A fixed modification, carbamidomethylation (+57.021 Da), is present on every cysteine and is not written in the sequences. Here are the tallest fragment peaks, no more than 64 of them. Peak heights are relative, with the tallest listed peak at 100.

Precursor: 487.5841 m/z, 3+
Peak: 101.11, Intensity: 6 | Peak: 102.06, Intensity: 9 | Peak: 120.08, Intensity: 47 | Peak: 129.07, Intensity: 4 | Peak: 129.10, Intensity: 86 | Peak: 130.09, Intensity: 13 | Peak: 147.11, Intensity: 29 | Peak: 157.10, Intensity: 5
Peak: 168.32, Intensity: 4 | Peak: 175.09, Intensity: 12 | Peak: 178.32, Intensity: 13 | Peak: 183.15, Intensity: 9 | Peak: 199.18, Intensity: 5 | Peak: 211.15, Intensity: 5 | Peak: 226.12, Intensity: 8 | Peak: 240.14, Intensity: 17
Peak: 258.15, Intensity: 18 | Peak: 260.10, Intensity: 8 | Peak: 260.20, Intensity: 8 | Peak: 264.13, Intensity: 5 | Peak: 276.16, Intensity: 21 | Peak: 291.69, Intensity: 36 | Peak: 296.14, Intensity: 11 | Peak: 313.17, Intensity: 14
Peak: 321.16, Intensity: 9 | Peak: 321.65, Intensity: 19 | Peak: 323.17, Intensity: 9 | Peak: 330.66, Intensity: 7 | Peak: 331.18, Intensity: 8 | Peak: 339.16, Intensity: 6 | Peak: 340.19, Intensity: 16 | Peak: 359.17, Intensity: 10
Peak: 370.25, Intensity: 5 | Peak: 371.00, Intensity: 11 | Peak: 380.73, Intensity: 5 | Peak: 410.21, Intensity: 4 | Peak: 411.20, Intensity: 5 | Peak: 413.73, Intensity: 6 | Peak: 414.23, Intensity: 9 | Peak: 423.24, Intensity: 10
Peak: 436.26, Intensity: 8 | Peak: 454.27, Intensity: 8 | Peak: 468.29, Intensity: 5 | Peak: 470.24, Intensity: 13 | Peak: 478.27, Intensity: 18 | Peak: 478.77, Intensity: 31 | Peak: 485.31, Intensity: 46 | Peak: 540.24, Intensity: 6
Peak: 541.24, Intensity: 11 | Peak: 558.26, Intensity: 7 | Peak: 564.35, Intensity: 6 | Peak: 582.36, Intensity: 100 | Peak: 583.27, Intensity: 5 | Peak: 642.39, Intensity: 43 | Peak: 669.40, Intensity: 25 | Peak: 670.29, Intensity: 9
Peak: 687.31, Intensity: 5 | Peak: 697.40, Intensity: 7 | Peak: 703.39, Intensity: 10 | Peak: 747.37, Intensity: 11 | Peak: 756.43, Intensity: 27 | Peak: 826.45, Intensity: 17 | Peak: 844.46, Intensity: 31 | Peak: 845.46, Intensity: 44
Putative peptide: EKENGFSSPPQIK
ID confidence: confident
PTMs: none; Chemical formula: C64H101N17O22; Theoretical neutral mass: 1459.7307 Da; Mass error: -0.2 ppm; Intensity explained: 50%; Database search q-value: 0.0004; Precursor neutral mass: 1459.730 Da; Order not fixed by the main ion series: E1-K2, E3-G5, P10-Q11
Peak identities: 582.36 = y5, 129.10 = y1-H2O, 120.08 = F immonium, 485.31 = y4, 291.69 = y5++, 147.11 = y1, 756.43 = y7, 669.40 = y6, 258.15 = b2, 240.14 = b2-H2O, 130.09 = y1-NH3, 102.06 = a1, 323.17 = int(PPQ), 260.20 = y2, 436.26 = int(PPQI), 558.26 = b5, 540.24 = b5-H2O, 101.11 = K immonium, 687.31 = b6-H2O, 468.29 = y4-NH3, 370.25 = y3-H2O, 410.21 = int(SPPQ)

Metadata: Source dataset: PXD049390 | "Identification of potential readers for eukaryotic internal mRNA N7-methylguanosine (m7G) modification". The sample derives from Homo sapiens. Experimental condition: strain: HepG2; material: cell lysate; extract: biotinylated RNA probe streptavidin pull-down; fraction: gel band 03. Proteins were digested with trypsin. The instrument was Orbitrap Fusion Lumos.